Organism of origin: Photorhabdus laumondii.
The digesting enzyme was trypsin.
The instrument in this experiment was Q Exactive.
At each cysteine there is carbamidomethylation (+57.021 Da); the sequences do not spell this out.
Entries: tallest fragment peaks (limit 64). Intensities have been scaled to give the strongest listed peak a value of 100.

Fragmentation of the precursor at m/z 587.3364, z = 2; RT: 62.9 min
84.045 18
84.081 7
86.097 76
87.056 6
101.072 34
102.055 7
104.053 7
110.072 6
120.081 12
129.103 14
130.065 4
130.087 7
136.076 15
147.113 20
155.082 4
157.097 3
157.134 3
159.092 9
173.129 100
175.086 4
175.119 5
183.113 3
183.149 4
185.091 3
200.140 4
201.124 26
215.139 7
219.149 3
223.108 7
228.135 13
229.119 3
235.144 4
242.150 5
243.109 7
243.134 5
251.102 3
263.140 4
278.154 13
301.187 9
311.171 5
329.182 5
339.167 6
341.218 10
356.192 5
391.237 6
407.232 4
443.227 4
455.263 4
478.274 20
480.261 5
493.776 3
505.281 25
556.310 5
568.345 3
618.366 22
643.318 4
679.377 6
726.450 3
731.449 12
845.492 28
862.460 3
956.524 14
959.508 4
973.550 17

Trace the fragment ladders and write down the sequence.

Given a precursor m/z of 587.3364 and a charge of 2+, the neutral mass equals 1172.658 Da.

y series (read from the C-terminus; start 19.018, water plus a proton):
y1 147.113: +128.095 = K
y2 278.154: +131.041 = M
y3 391.237: +113.083 = L/I
y4 505.281: +114.044 = N
y5 618.366: +113.085 = L/I
y6 731.449: +113.083 = L/I
y7 845.492: +114.043 = N
y8 973.550: +128.058 = Q
From the last y ion to the whole peptide (MH+): 200.12 = maybe L/I + S, or T + V; order not shown

Series: b; read from: N-terminus; start: a proton (1.007):
b2 201.124: +200.117 = maybe L/I + S, or T + V; order not shown
b3 329.182: +128.058 = Q
b4 443.227: +114.045 = N
b5 556.310: +113.083 = L/I

Together the steps give <gap 200.117>QNLLNLMK, with each open stretch written as its mass. Read L as L or I.

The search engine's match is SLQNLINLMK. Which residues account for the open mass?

The gap of 200.117 is SL, calculated 200.116.
The whole peptide comes to 1172.659 Da, against 1172.658 measured.

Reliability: very high, 99%
Peak labels: 147.113 y1, 278.154 y2, 391.237 y3, 505.281 y4, 618.366 y5, 731.449 y6, 845.492 y7, 973.550 y8, 201.124 b2, 329.182 b3, 443.227 b4, 556.310 b5, 129.103 y1-18, 130.087 y1-17, 956.524 y8-17, 183.113 b2-18, 311.171 b3-18, 173.129 a2, 301.187 a3, 200.140 NL-28 internal, 228.135 NL internal, 242.150 LQ internal, 243.109 QN internal, 341.218 NLI internal, 356.192 LQN internal, 455.263 NLIN internal, 84.045 immonium Q-17, 84.081 immonium K-17, 86.097 immonium L/I, 87.056 immonium N, 101.072 immonium Q, 104.053 immonium M